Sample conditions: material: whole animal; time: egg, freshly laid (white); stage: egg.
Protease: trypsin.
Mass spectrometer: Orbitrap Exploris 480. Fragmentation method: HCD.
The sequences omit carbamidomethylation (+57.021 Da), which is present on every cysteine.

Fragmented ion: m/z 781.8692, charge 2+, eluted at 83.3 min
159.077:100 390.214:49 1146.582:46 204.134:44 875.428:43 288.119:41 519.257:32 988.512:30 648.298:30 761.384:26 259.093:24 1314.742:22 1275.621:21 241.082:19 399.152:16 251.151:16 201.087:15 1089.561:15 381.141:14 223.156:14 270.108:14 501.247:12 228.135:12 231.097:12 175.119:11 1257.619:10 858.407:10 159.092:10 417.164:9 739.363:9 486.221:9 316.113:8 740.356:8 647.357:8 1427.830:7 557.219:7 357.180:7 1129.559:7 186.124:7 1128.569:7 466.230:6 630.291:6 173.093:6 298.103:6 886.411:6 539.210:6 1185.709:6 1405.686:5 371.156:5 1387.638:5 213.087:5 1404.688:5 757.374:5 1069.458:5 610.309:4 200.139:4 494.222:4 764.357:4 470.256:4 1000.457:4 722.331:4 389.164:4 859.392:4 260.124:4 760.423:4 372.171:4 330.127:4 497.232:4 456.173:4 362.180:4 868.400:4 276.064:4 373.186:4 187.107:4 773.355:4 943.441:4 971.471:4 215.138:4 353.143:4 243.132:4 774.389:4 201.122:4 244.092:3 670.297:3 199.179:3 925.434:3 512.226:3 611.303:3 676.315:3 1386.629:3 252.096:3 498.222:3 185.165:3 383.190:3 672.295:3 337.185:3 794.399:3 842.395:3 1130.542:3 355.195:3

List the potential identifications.
SAEEGTLNLEEWGK, 99%

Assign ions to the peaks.
204.134 y2 +GK; 390.214 y3 +W; 519.257 y4 +E; 648.298 y5 +E; 761.384 y6 +L; 875.428 y7 +N; 988.512 y8 +L; 1089.561 y9 +T; 1146.582 y10 +G; 1275.621 y11 +E; 159.077 b2 +SA; 288.119 b3 +E; 417.164 b4 +E; 186.124 y2-H2O; 187.107 y2-NH3; 373.186 y3-NH3; 501.247 y4-H2O; 630.291 y5-H2O; 858.407 y7-NH3; 1128.569 y10-H2O; 1129.559 y10-NH3; 1257.619 y11-H2O; 1387.638 y12-NH3; 270.108 b3-H2O; 399.152 b4-H2O; 456.173 b5-H2O; 557.219 b6-H2O; 260.124 a3; 389.164 a4; 773.355 parent-NH3^2+; 173.093 int(AE-CO); 200.139 int(LN-CO); 201.087 int(AE); 215.138 int(TL); 228.135 int(LN); 231.097 int(EE-CO); 241.082 int(EE-H2O); 243.132 int(LE); 259.093 int(EE); 298.103 int(EEG-H2O); 316.113 int(EEG); 357.180 int(NLE); 486.221 int(NLEE); 159.092 imm. W

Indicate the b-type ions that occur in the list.
b2, b3 and b4.

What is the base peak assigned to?
m/z 159.077 is identified as b2, representing the first 2 residues (SA), charge 1+.